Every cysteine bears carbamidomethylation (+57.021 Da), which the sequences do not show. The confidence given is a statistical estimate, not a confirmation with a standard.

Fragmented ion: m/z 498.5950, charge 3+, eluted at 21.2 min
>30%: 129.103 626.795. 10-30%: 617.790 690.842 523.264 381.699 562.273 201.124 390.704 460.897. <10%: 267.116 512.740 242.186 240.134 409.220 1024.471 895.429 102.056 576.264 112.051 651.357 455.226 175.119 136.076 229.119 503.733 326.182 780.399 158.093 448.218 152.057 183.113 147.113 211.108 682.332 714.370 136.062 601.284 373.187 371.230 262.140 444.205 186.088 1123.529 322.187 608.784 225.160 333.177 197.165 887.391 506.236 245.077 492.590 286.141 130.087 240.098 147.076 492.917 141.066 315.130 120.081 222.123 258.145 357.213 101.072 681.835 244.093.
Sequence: LKQ[Deamidated]VEDEKNSFR (confidence 0.99)
Chemical formula: C64H104N18O23 | Mass error: +7.4 ppm | Share of listed intensity explained: 58% | Bonds covered: 11 of 11
Matched peaks: 175.119: y1 +R | 322.187: y2 +F | 409.220: y3 +S | 523.264: y4 +N | 651.357: y5 +K | 326.182: y5++ | 780.399: y6 +E | 390.704: y6++ | 895.429: y7 +D | 448.218: y7++ | 1024.471: y8 +E | 512.740: y8++ | 562.273: y9++ +V | 626.795: y10++ +Q[Deamidated] | 690.842: y11++ +K | 460.897: y11+++ | 242.186: b2 +LK | 371.230: b3 +Q[Deamidated] | 714.370: b6 +VED | 158.093: y1-NH3 | 506.236: y4-NH3 | 381.699: y6-H2O++ | 503.733: y8-H2O++ | 617.790: y10-H2O++ | 681.835: y11-H2O++ | 682.332: y11-NH3++ | 225.160: b2-NH3 | 492.590: parent-H2O+++ | 492.917: parent-NH3+++ | 201.124: int Q[Deamidated]V-CO | 229.119: int Q[Deamidated]V | 245.077: int ED | 258.145: int KQ[Deamidated] | 357.213: int KQ[Deamidated]V | 102.056: Imm-E | 120.081: Imm-F

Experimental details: The sample originates from Homo sapiens. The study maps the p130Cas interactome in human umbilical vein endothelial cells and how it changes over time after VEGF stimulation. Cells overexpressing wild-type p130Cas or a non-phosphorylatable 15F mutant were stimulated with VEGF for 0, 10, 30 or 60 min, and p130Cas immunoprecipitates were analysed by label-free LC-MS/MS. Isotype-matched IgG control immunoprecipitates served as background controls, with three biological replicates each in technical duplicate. Recorded for this sample: strain: HUVEC; material: endothelial cell lysate immunoprecipitate; treatment: VEGF; time: 60 min; extract: control IP (mouse IgG); method: nanoLC-MS/MS Q Exactive, label-free DDA. The proteins were cleaved with trypsin. The spectra were recorded with HCD fragmentation.